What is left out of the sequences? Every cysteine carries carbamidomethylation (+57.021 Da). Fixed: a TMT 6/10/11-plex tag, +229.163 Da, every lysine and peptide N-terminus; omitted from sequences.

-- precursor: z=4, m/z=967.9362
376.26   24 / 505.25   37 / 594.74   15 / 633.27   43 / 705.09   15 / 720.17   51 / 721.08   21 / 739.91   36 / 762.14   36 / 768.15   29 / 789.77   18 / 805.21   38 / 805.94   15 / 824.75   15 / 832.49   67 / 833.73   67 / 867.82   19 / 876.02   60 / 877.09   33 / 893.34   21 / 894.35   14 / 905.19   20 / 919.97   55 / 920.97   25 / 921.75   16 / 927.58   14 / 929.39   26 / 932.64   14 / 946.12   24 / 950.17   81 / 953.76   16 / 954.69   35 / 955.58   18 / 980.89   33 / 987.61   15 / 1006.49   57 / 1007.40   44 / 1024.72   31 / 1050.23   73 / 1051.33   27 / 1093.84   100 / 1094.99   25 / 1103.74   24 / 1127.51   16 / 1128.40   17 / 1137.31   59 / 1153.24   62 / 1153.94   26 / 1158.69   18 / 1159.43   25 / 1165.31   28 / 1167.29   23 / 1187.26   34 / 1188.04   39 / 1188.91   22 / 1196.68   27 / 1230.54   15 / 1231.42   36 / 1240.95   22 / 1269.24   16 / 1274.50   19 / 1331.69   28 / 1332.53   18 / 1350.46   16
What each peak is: {"376.26": "y1 +K", "505.25": "y2 +E", "633.27": "y3 +Q", "762.14": "y4 +E", "893.34": "y5 +M", "1127.51": "y7 +YA", "832.49": "y13++", "876.02": "y14++ +S", "1006.49": "y17++ +SSS", "1050.23": "y18++ +S", "1093.84": "y19++ +S", "1137.31": "y20++ +S", "1187.26": "y21++ +T", "1231.42": "y22++ +S", "1274.50": "y23++ +S", "720.17": "b6", "929.39": "b19++", "1103.74": "b23++", "1167.29": "b25++ +GA", "1240.95": "b26++ +F", "721.08": "b6 13C", "894.35": "y5 13C"}
Best hit: TSGSGTPSGSSADSSTSSSSSSSGAFSSSYAMEQEK (99%)
Formula: C149[13C]8H248N40[15N]2O69S
Error: +1.0 ppm
Matched intensity: 43%
Cleavages seen: 18 of 35
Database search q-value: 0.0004

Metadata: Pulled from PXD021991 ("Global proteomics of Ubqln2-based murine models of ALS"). The study covers Homo sapiens and Mus musculus. Conditions of this sample: material: hippocampus; tmt channels: Ubqln2 knockout and wild type littermates mixed; method: TMT10-plex SPS-MS3, Orbitrap Fusion; fraction: 9. The proteins underwent trypsin digestion. How were the ions fragmented? By CID. MS2 resolution: low (0.5 m/z tolerance).